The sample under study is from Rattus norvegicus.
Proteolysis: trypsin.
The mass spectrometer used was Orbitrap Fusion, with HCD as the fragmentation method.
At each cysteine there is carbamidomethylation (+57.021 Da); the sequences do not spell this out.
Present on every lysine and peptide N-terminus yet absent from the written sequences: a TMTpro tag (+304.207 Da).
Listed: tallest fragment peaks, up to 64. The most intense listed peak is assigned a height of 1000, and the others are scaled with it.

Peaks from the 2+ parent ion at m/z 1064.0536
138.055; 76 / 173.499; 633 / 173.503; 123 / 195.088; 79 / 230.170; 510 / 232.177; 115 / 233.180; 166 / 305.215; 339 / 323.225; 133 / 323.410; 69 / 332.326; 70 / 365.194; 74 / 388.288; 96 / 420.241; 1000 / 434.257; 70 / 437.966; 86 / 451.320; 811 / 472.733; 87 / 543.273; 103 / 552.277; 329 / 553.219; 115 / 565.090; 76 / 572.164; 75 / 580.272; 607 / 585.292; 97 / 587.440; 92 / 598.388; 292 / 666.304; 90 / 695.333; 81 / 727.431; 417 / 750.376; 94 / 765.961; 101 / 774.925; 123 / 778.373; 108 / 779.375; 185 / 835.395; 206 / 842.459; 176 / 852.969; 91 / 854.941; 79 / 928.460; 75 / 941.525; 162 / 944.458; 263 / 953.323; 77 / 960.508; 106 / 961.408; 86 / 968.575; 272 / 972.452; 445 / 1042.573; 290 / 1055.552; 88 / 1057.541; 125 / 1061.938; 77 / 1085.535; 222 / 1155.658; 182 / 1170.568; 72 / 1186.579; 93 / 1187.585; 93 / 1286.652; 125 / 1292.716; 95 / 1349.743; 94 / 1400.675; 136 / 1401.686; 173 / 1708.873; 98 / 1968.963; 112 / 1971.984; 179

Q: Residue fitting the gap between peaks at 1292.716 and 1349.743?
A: The step is 57.027; glycine (G) has residue mass 57.021 and matches it.

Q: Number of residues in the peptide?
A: Peptide length = 13 residues.

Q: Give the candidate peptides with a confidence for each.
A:
1. DCPTGHLTVDEFK [99%]

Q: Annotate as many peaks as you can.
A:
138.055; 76 ? / 173.499; 633 ? / 173.503; 123 ? / 195.088; 79 internal-GH / 230.170; 510 ? / 232.177; 115 ? / 233.180; 166 ? / 305.215; 339 whole tag / 323.225; 133 ? / 323.410; 69 ? / 332.326; 70 ? / 365.194; 74 ? / 388.288; 96 ? / 420.241; 1000 b1 / 434.257; 70 ? / 437.966; 86 ? / 451.320; 811 y1 / 472.733; 87 ? / 543.273; 103 b7(2+) / 552.277; 329 a2 / 553.219; 115 ? / 565.090; 76 ? / 572.164; 75 ? / 580.272; 607 b2 / 585.292; 97 ? / 587.440; 92 ? / 598.388; 292 y2 / 666.304; 90 ? / 695.333; 81 ? / 727.431; 417 y3 / 750.376; 94 a4 / 765.961; 101 ? / 774.925; 123 ? / 778.373; 108 b4 / 779.375; 185 ? / 835.395; 206 b5 / 842.459; 176 y4 / 852.969; 91 ? / 854.941; 79 ? / 928.460; 75 ? / 941.525; 162 y5 / 944.458; 263 a6 / 953.323; 77 ? / 960.508; 106 ? / 961.408; 86 ? / 968.575; 272 ? / 972.452; 445 b6 / 1042.573; 290 y6 / 1055.552; 88 ? / 1057.541; 125 a7 / 1061.938; 77 ? / 1085.535; 222 b7 / 1155.658; 182 y7 / 1170.568; 72 ? / 1186.579; 93 b8 / 1187.585; 93 b8 iso1 / 1286.652; 125 ? / 1292.716; 95 y8 / 1349.743; 94 y9 / 1400.675; 136 b10 / 1401.686; 173 b10 iso1 / 1708.873; 98 ? / 1968.963; 112 ? / 1971.984; 179 ?